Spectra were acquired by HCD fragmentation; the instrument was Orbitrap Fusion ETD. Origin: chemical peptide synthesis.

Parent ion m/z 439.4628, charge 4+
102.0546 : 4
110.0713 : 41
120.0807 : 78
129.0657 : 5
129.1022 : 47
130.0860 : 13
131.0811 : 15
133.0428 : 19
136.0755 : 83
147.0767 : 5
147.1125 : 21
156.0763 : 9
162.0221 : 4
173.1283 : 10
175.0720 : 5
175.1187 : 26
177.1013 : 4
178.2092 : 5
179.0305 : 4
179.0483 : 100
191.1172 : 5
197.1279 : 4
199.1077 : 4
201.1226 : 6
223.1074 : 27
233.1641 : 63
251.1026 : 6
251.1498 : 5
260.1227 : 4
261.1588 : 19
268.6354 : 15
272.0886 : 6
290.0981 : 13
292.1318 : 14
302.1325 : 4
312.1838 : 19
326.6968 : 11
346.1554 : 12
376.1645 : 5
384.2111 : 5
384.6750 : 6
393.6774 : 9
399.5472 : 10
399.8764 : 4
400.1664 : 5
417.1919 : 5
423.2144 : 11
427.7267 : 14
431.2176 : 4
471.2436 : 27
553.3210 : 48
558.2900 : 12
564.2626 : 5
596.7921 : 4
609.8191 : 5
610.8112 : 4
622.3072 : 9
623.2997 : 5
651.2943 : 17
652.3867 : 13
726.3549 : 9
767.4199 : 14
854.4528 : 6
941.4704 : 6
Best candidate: C[Carbamidomethyl]GKAFSYSSDVIQHR
Est. probability: 99%
Modified residues: carbamidomethylation on C1; Molecular formula: C75H115N23O24S; Theoretical neutral mass: 1753.8206 Da; Observed mass: 1753.822 Da; Specificity: one end was not made by the enzyme; Residues whose order the peaks leave open: C1-K3, I12-Q13
Fragment assignments: 110.07 [H immonium], 120.08 [F immonium], 133.04 [a1], 136.08 [Y immonium], 147.08 [int(SS-CO)], 175.07 [int(SS)], 175.12 [y1], 223.11 [int(SY-CO)], 251.10 [int(SY)], 272.09 [int(SSD-H2O)], 290.10 [int(SSD)], 302.13 [int(SDV)], 312.18 [y2], 326.70 [y5 2+], 346.16 [b3], 384.21 [y6 2+], 400.17 [b4-NH3], 417.19 [b4], 423.21 [y3-NH3], 427.73 [y7 2+], 471.24 [y8 2+], 553.32 [y4], 564.26 [b5], 623.30 [a6], 651.29 [b6], 652.39 [y5], 767.42 [y6], 854.45 [y7], 941.47 [y8]